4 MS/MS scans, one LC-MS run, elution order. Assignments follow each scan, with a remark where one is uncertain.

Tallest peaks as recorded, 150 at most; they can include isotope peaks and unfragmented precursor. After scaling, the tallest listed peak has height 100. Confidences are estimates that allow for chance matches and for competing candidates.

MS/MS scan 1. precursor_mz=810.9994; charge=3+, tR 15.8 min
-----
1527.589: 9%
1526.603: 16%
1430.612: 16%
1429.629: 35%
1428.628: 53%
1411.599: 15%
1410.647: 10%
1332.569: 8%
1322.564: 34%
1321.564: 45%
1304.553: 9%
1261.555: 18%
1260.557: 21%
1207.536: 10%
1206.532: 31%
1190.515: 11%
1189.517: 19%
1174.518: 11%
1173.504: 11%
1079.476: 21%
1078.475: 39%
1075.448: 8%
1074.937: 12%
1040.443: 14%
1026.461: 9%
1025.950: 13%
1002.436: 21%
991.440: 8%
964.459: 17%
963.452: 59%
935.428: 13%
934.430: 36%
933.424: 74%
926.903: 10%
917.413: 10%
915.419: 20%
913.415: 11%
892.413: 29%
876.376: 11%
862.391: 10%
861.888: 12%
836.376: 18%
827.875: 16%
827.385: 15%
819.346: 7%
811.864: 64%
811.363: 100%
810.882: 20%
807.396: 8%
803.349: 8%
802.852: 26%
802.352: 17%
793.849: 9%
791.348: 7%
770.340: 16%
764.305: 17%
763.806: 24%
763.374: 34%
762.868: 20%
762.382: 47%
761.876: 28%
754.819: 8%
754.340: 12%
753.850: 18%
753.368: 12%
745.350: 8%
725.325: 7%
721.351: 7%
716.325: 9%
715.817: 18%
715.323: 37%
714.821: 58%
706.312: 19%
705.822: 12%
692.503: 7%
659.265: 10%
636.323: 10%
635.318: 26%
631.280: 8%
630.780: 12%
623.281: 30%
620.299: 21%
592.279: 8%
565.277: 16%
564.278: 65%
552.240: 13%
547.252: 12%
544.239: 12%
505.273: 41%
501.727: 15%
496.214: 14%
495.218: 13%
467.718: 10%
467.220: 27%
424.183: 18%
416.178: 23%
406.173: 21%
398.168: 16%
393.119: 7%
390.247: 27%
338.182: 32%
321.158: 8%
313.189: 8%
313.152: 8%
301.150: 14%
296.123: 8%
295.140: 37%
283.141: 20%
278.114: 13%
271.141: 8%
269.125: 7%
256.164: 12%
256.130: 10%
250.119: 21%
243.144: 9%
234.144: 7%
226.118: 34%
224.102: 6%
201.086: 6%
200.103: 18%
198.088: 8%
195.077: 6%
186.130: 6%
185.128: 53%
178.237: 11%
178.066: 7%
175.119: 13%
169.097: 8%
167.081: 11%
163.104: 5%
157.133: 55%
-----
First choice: LAAGAES[Phospho]PQPASGNS[Phospho]PSEDDRSK
Assignment confidence: probable, 90%
Not ruled out: LAAGAES[Phospho]PQPAS[Phospho]GNSPSEDDRSK [outside chance, 10%]
Localization is not certain.
Precursor error: +1.1 ppm | Bond coverage: 12 of 22 | Order not fixed by the main ion series: L1-A2, A5-S7, P8-Q9, A11-S15, S17-E18, S22-K23
Fragment annotation (best match):
157.13	a2
185.13	b2
186.13	b2 M+1
200.10	int AAG
234.14	y2
256.13	int PAS
256.16	b3
271.14	int AAGA
313.15	int PASG
313.19	b4
390.25	y3
393.12	int S[Phospho]PQ
467.22	y8^2
467.72	y8^2 M+1
501.73	y9-98^2
505.27	y4
620.30	y5
630.78	y12-98^2
631.28	y12-98^2 M+1
714.82	y14-98^2
715.32	y14-98^2 M+1
754.82	y14-18^2
763.81	y14^2
764.31	y14^2 M+1
807.40	b9-98
819.35	y7-17
827.39	y16-98^2
836.38	y7
876.38	y16^2
915.42	y8-18
933.42	y8
934.43	y8 M+1
935.43	y8 M+2
1002.44	b10
1074.94	y21-98^2
1075.45	y21-98^2 M+1
1173.50	y11-98
1260.56	y12-98
1261.56	y12-98 M+1
1428.63	y14-98
1429.63	y14-98 M+1
1526.60	y14

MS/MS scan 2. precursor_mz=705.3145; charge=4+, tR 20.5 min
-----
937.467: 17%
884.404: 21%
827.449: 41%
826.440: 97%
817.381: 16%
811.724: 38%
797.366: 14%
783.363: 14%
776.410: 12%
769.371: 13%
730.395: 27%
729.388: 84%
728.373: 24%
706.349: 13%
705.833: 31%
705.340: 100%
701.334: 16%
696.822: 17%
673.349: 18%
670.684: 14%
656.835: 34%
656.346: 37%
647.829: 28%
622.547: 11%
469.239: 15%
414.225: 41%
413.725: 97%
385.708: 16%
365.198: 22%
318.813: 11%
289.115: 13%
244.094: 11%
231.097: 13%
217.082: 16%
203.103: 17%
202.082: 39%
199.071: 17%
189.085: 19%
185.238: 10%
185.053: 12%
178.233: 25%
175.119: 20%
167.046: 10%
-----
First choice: SNSPENRVPTQQS[Phospho]EDDQPPEEAKR
Assignment confidence: uncertain, 55%
Not ruled out: SNSPENRVPT[Phospho]QQSEDDQPPEEAKR [outside chance, 25%]; SNS[Phospho]PENRVPTQQSEDDQPPEEAKR [outside chance, 10%]
Localization is not certain.
Fragment annotation (best match):
175.12	y1
185.05	b2-17
202.08	b2
244.09	int EN
289.12	b3
365.20	y6^2
413.73	y7^2
414.23	y7^2 M+1
469.24	y8-17^2
729.39	y6
730.40	y6 M+1
826.44	y7
827.45	y7 M+1
937.47	y8-17

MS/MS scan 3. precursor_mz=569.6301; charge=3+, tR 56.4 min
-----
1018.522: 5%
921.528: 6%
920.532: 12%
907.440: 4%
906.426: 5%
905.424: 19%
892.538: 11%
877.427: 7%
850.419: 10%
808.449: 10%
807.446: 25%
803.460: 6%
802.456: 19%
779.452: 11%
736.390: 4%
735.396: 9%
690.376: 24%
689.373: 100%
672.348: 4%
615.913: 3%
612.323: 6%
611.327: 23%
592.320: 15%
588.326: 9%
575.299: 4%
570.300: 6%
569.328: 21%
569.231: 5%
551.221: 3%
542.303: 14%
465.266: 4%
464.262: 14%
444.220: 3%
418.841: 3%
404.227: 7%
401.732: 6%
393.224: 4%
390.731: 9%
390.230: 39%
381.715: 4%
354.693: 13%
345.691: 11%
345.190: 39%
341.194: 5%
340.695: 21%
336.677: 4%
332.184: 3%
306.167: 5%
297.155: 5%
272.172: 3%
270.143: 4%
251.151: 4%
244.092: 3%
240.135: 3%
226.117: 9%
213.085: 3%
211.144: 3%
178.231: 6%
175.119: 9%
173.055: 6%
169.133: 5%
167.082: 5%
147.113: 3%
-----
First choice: RLASNS[Phospho]PVLPQAFAR
Assignment confidence: secure, 99%
Precursor error: +1.2 ppm | Bond coverage: 7 of 14 | Order not fixed by the main ion series: R1-N5, S6-V8, F13-A14
Fragment annotation:
175.12	y1
211.14	int LP
226.12	int PQ
297.16	int PQA
306.17	b6-98^2
336.68	y6-17^2
345.19	y6^2
345.69	y6^2 M+1
354.69	b7-98^2
393.22	y3
401.73	y7^2
404.23	b8-98^2
444.22	int PQAF
464.26	y4
465.27	y4 M+1
542.30	b5
575.30	y5-17
592.32	y5
611.33	b6-98
672.35	y6-17
689.37	y6
690.38	y6 M+1
802.46	y7
803.46	y7 M+1
807.45	b8-98
808.45	b8-98 M+1
877.43	a8
905.42	b8
906.43	b8 M+1
920.53	b9-98
921.53	b9-98 M+1

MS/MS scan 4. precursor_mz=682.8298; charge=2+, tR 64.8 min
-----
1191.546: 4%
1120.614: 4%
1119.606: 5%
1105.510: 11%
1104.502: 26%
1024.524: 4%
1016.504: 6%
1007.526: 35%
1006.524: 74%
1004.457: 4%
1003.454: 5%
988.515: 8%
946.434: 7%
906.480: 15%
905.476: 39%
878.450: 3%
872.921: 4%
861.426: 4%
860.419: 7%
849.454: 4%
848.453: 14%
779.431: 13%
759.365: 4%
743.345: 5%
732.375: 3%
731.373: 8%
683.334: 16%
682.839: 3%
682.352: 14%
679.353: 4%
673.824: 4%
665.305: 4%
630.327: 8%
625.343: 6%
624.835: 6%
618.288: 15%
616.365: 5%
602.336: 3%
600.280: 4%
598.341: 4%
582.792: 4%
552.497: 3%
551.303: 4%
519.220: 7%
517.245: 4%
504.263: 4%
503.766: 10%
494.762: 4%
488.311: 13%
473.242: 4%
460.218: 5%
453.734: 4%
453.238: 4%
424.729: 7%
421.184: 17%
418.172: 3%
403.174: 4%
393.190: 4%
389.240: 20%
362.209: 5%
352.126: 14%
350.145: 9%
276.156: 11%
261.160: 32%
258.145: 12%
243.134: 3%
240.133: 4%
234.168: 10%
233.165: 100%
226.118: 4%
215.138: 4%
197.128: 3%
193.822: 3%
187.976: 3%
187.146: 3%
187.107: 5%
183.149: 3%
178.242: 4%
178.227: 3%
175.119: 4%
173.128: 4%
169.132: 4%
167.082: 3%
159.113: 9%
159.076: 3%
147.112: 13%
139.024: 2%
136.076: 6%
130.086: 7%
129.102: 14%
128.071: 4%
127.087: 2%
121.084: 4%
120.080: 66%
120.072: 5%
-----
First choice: FLTGS[Phospho]YQVLEK
Assignment confidence: secure, 99%
Precursor error: +1.9 ppm | Bond coverage: 9 of 10 | Order not fixed by the main ion series: F1-L2
Fragment annotation:
120.08	imm F
121.08	imm F M+1
129.10	y1-18
130.09	y1-17
136.08	imm Y
147.11	y1
159.08	int TG
187.15	int LT-28
197.13	int LT-18
215.14	int LT
233.17	a2
234.17	a2 M+1
243.13	int LE
258.15	y2-18
261.16	b2
276.16	y2
362.21	b3
389.24	y3
424.73	y7-98^2
453.24	y8-98^2
488.31	y4
503.77	y9-98^2
504.26	y9-98^2 M+1
616.37	y5
673.82	precursor-18^2
779.43	y6
848.45	y7-98
849.45	y7-98 M+1
878.45	b8-98
905.48	y8-98
906.48	y8-98 M+1
946.43	y7
1003.45	y8
1004.46	y8 M+1
1006.52	y9-98
1007.53	y9-98 M+1
1104.50	y9
1105.51	y9 M+1
1119.61	y10-98
1120.61	y10-98 M+1

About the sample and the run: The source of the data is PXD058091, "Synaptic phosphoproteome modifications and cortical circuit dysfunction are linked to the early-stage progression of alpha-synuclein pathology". Sampled organism(s): Mus musculus. Recorded for this sample: strain: C57; material: sensorimotor cortex homogenate; treatment: alpha-synuclein preformed fibrils; time: 3 months post-injection; extract: phosphopeptide enrichment (PolyMAC). Enzyme used for proteolysis: trypsin. Precursors were fragmented using HCD; instrument: Orbitrap Fusion Lumos.